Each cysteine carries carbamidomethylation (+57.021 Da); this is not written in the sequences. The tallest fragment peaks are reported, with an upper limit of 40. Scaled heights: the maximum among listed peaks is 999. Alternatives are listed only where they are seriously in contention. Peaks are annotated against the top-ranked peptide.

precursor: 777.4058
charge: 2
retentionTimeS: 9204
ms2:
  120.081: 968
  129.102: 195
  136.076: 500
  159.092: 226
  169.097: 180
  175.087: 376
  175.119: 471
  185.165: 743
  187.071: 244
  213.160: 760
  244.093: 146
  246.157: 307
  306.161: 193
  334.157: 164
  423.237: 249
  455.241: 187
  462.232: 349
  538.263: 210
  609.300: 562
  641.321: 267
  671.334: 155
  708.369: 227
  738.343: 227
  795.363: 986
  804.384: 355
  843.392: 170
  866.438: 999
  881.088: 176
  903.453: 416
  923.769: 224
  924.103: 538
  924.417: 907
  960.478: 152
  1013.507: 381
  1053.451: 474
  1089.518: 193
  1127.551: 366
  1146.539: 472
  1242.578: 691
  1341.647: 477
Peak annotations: immonium F = 120.081, y1 = 175.119, a2 = 185.165, b2 = 213.160, y3 = 423.237, y4 = 538.263, y6 = 708.369, y8 = 866.438, y9 = 1013.507, y10 = 1127.551, y11 = 1242.578, y12 = 1341.647
Matches:
1. VLVDNFASAVDFTR [98%]
Calculated mass: 1552.7886 Da
Mass error: +5.5 ppm
Intensity explained: 41%
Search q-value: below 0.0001
Protein match: Trifunctional purine biosynthetic protein adenosine-3 (A0A8R1WJ54)
Protein positions: 1141-1154
Protein's organism: Bombyx mori
Observed mass: 1552.797 Da
Probably co-isolated: AFVHWYVGEGMEEGEFSEAR, 3+, precursor 777.34. Ions: y2 = 246.157, b4 = 455.241, y4 = 462.232, y5 = 609.300, b5 = 641.321, y6 = 738.343, y7 = 795.363, b6 = 804.384, b7 = 903.453, b8 = 960.478, y9 = 1053.451, b9 = 1089.518, b10 = 1146.539

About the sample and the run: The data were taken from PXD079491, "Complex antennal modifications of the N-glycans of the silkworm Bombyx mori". Sample: Bombyx mori. Experimental condition: extract: HILIC glycopeptide enrichment, trypsin in-solution digest. The peptides result from digestion with trypsin. Run on Q Exactive HF, fragmented with HCD.